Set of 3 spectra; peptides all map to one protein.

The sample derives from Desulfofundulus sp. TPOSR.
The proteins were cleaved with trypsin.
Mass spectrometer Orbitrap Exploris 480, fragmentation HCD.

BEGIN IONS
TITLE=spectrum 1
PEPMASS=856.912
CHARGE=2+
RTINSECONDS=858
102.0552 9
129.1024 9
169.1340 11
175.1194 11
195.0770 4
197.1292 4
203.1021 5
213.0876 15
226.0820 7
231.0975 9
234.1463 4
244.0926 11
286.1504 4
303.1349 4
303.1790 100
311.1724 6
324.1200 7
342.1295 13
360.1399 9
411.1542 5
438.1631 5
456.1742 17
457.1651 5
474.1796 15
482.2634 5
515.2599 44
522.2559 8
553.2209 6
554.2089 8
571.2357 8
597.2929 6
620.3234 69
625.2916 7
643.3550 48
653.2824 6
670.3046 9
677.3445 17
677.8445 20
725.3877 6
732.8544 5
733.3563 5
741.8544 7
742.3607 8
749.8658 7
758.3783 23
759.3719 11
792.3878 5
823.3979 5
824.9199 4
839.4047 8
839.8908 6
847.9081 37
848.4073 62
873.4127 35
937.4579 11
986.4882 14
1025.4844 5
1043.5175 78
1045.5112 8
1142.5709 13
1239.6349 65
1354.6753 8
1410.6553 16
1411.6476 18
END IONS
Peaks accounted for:
- a(1), 102.0552
- int PV-CO, 169.1340
- y(1), 175.1194
- int PV, 197.1292
- a(2), 203.1021
- b(2)-H2O, 213.0876
- int EN-H2O, 226.0820
- b(2), 231.0975
- int EN, 244.0926
- y(2)-NH3, 286.1504
- y(2), 303.1790
- int NPV, 311.1724
- b(3)-H2O, 342.1295
- b(3), 360.1399
- b(4)-H2O, 456.1742
- b(4)-NH3, 457.1651
- b(4), 474.1796
- int PVGID, 482.2634
- y(4), 515.2599
- y(9)(2+), 522.2559
- b(5)-H2O, 553.2209
- b(5)-NH3, 554.2089
- b(5), 571.2357
- int PVGIDD, 597.2929
- y(11)(2+), 620.3234
- y(5), 643.3550
- b(6)-NH3, 653.2824
- b(6), 670.3046
- y(12)(2+), 677.3445
- y(12)(2+) M+1, 677.8445
- y(13)-H2O(2+), 732.8544
- y(13)-NH3(2+), 733.3563
- y(13)(2+), 741.8544
- y(13)(2+) M+1, 742.3607
- y(6), 758.3783
- y(14)(2+), 792.3878
- b(8)-NH3, 823.3979
- p-H2O(2+), 847.9081
- p-NH3(2+), 848.4073
- y(7), 873.4127
- y(8), 986.4882
- y(9)-H2O, 1025.4844
- y(9), 1043.5175
- y(10), 1142.5709
- y(11), 1239.6349
- b(13), 1410.6553
- b(13) M+1, 1411.6476
Candidate sequences:
1. ETENPVGIDDKPDQR 99%

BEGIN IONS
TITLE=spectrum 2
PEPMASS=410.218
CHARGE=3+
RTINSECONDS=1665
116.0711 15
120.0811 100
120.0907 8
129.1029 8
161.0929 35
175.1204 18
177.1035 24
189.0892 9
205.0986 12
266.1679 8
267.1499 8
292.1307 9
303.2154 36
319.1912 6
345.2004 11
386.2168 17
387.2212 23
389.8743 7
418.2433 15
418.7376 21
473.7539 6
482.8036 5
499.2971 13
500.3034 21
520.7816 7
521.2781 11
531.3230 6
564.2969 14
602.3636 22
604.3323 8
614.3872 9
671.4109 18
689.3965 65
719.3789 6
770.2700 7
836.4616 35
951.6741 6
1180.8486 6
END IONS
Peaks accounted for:
- F immonium, 120.0811
- a(2), 161.0929
- y(1), 175.1204
- int GF-CO, 177.1035
- b(2), 189.0892
- int GF, 205.0986
- y(4)(2+), 266.1679
- int SGF, 292.1307
- y(2), 303.2154
- y(6)(2+), 345.2004
- y(3), 418.2433
- y(7)(2+), 418.7376
- y(9)(2+), 520.7816
- y(4), 531.3230
- y(10)(2+), 564.2969
- y(5), 602.3636
- y(6), 689.3965
- y(7), 836.4616
Candidate sequences:
1. TSGFFSALDKR 99%

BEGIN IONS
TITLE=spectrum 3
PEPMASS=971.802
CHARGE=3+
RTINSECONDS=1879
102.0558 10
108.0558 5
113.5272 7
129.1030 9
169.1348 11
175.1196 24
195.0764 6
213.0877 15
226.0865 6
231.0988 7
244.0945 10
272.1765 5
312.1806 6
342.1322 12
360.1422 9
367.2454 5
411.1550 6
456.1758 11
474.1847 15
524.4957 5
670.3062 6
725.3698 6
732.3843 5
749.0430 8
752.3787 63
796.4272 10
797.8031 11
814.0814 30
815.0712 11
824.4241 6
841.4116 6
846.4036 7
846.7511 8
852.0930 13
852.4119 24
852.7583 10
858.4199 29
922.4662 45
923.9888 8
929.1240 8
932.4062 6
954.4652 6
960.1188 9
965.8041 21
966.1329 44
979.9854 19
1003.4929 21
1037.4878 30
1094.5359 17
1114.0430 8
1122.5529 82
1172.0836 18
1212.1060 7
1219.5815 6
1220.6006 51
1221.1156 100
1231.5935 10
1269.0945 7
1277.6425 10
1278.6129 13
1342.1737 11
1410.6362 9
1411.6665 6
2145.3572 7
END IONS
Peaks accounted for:
- a(1), 102.0558
- y(1), 175.1196
- b(2)-H2O, 213.0877
- b(2), 231.0988
- int EN, 244.0945
- y(2), 312.1806
- b(3)-H2O, 342.1322
- b(3), 360.1422
- b(4)-H2O, 456.1758
- b(4), 474.1847
- b(6), 670.3062
- y(10)(2+), 752.3787
- y(20)(3+), 852.0930
- y(12)(2+), 858.4199
- y(13)(2+), 922.4662
- p-H2O(3+), 965.8041
- p-NH3(3+), 966.1329
- y(14)(2+), 979.9854
- y(15)(2+), 1037.4878
- y(17)-NH3(2+), 1114.0430
- y(17)(2+), 1122.5529
- y(18)(2+), 1172.0836
- y(19)-NH3(2+), 1212.1060
- y(8), 1219.5815
- y(19)(2+), 1220.6006
- y(20)(2+), 1277.6425
- b(13), 1410.6362
Candidate sequences:
1. ETENPVGIDDKPDQRYWWMQLHR 99%

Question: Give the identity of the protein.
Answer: DNA phosphorothioation-dependent restriction protein DptH (SAMN02745219_01086, A0A1M6E0T0, Desulfofundulus thermosubterraneus).

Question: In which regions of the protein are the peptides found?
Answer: TSGFFSALDKR (577-587), ETENPVGIDDKPDQR (1192-1206), ETENPVGIDDKPDQRYWWMQLHR (1192-1214).

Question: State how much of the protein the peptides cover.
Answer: 3% coverage, from 34 of 1336 residues.